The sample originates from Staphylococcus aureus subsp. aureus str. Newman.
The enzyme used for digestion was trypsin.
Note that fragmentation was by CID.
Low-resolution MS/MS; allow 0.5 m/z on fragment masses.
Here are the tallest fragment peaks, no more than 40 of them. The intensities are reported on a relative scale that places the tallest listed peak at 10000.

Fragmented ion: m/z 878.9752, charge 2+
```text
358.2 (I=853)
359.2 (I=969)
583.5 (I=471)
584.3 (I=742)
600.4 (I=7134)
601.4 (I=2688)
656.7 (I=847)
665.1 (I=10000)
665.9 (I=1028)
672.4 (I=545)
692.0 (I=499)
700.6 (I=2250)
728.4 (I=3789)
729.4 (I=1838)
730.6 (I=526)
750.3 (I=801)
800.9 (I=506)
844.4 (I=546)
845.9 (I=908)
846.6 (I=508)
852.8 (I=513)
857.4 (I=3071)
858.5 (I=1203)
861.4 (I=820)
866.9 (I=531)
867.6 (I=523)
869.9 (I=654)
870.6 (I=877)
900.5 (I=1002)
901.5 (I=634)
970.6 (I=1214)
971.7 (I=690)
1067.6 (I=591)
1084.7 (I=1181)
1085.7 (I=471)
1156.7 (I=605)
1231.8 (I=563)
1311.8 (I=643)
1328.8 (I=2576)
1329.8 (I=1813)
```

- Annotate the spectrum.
  600.4 is y(5) | 728.4 is y(6) +K | 857.4 is y(7) +E | 970.6 is y(8) +L | 1084.7 is y(9) +N | 1231.8 is y(10) +F | 1328.8 is y(11) +P | 665.1 is y(11)^2 | 700.6 is y(12)^2 +A | 750.3 is y(13)^2 +V | 358.2 is b(3) +(-17.03)-QFV | 900.5 is b(8) | 583.5 is y(5)-NH3 | 1067.6 is y(9)-NH3 | 1311.8 is y(11)-NH3 | 601.4 is y(5) isotope | 729.4 is y(6) isotope | 858.5 is y(7) isotope | 901.5 is b(8) isotope | 971.7 is y(8) isotope | 1085.7 is y(9) isotope | 1329.8 is y(11) isotope

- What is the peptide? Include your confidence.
  (-17.03)-QFVAPFNLEKPSQIR [almost certain]